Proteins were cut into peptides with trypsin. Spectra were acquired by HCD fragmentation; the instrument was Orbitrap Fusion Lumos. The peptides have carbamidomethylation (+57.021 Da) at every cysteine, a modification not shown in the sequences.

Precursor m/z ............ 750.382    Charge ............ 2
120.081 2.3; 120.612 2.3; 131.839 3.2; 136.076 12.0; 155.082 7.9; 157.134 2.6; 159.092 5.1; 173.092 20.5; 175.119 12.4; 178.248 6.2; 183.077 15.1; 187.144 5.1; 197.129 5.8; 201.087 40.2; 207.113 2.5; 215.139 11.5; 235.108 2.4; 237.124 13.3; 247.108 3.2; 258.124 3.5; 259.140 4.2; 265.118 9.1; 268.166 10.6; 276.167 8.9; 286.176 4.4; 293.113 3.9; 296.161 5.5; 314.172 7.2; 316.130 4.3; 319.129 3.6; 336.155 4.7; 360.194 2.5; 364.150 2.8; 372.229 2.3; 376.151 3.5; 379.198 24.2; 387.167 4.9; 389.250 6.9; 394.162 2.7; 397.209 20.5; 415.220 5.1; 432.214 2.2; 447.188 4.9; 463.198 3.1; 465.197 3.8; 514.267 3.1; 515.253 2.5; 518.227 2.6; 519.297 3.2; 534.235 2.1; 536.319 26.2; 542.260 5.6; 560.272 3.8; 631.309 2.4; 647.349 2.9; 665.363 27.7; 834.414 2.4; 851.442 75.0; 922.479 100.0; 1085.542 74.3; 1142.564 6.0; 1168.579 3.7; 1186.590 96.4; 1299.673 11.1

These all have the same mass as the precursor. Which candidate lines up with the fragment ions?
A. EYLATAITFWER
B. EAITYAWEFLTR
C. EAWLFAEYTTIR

Pick B, EAITYAWEFLTR. b and y ions that find a matching peak: 4 for A, 13 for B and 5 for C.

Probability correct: 99%
Identified fragments: 120.081 imm F | 136.076 imm Y | 159.092 imm W | 173.092 a2 | 175.119 y1 | 183.077 b2-18 | 187.144 IT-28 internal | 197.129 IT-18 internal | 201.087 b2 | 207.113 YA-28 internal | 215.139 IT internal | 235.108 YA internal | 237.124 TY-28 internal | 247.108 TY-18 internal | 258.124 AW internal | 259.140 y2-17 | 265.118 TY internal | 276.167 y2 | 286.176 a3 | 296.161 b3-18 | 314.172 b3 | 316.130 WE internal | 336.155 TYA internal | 372.229 y3-17 | 387.167 AWE internal | 389.250 y3 | 397.209 b4-18 | 415.220 b4 | 463.198 WEF internal | 519.297 y4-17 | 534.235 AWEF internal | 536.319 y4 | 560.272 b5-18 | 631.309 b6-18 | 647.349 y5-18 | 665.363 y5 | 834.414 y6-17 | 851.442 y6 | 922.479 y7 | 1085.542 y8 | 1168.579 y9-18 | 1186.590 y9 | 1299.673 y10